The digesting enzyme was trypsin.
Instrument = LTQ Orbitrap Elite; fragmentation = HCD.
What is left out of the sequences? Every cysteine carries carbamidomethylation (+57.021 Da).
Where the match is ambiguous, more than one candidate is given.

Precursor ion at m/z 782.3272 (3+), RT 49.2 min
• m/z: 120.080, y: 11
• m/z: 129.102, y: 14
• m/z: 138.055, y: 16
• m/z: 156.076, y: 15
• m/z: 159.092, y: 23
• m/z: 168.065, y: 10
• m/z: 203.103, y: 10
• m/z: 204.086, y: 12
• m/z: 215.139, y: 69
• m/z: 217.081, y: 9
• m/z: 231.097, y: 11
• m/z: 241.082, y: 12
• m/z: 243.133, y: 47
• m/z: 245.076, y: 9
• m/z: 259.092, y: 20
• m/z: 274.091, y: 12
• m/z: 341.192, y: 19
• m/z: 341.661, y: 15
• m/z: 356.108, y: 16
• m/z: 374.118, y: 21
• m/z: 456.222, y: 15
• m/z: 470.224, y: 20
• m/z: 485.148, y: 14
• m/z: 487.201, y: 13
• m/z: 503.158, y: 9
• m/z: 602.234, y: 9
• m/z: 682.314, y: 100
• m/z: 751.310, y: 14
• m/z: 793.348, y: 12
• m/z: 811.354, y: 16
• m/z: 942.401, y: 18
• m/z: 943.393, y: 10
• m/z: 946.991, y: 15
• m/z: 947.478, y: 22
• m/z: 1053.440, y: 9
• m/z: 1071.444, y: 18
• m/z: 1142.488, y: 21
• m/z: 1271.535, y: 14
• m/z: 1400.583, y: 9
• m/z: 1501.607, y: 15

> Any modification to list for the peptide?
Modifications to report: none.

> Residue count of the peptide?
20 residues long.

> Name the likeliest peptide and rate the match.
LEEDEEVTEEAEMEPEDKGH
Confidence: 99%

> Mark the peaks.
mz,ion
156.076,y1
203.103,int. TE-CO
215.139,a2
217.081,int. ED-CO
231.097,int. TE
241.082,int. EE-H2O
243.133,b2
245.076,int. ED
259.092,int. EE
341.192,y3
341.661,y6^2
356.108,int. EED-H2O
374.118,int. EED
456.222,y4
470.224,int. PEDK
487.201,b4
503.158,int. EEDE
682.314,y6
751.310,y13^2
793.348,y7-H2O
811.354,y7
942.401,y8
1053.440,y9-H2O
1071.444,y9
1142.488,y10
1271.535,y11
1400.583,y12
1501.607,y13

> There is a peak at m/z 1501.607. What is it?
The annotation at m/z 1501.607 is y13, which stands for the last 13 residues (TEEAEMEPEDKGH), charge 1+.

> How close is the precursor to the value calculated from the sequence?
The error is +2.6 ppm relative to the theoretical m/z of 782.3252.